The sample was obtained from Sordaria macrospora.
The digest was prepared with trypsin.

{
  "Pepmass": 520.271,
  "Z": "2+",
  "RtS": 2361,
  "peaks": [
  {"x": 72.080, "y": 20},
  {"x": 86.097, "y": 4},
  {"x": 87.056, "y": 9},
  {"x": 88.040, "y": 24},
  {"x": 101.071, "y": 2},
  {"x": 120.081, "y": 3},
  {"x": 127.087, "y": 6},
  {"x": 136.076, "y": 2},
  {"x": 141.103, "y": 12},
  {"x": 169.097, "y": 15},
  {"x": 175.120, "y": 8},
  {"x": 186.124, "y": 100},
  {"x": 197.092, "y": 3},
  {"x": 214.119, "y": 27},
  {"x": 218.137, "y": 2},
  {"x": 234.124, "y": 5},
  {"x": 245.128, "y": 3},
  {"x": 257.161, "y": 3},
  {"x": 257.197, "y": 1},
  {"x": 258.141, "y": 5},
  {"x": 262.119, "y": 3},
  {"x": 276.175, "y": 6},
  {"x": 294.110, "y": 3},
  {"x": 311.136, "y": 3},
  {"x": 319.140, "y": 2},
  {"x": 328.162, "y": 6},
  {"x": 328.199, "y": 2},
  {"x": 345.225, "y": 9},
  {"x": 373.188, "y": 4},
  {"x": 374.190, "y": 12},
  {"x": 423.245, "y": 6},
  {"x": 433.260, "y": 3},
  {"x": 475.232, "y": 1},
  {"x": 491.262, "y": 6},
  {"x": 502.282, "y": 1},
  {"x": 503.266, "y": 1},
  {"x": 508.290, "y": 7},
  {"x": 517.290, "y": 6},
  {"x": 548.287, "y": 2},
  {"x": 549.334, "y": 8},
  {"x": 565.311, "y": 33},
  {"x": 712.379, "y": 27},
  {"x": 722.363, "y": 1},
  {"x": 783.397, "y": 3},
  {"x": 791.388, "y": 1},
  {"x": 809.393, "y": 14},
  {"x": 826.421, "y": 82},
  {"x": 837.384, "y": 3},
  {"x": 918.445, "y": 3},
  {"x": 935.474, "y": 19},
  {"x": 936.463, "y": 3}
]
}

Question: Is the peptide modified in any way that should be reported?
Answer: No modifications to list.

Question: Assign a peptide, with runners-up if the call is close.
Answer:
- NVNFGYGIR: 0.99

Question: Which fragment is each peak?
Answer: 72.080 is immonium V, 86.097 is immonium L/I, 87.056 is a1, 120.081 is immonium F, 136.076 is immonium Y, 175.120 is y1, 186.124 is a2, 197.092 is b2-NH3, 214.119 is b2, 234.124 is internal-NF-CO, 262.119 is internal-NF, 311.136 is b3-NH3, 319.140 is internal-NFG, 328.162 is b3, 328.199 is y3-NH3, 345.225 is y3, 475.232 is b4, 491.262 is y4-NH3, 508.290 is y4, 548.287 is y5-NH3, 565.311 is y5, 712.379 is y6, 809.393 is y7-NH3, 826.421 is y7

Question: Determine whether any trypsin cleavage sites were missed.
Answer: None present.

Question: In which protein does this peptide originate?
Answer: CFEM domain-containing protein (SMACR_07261, A0A8S8ZM81), residues 56 to 64.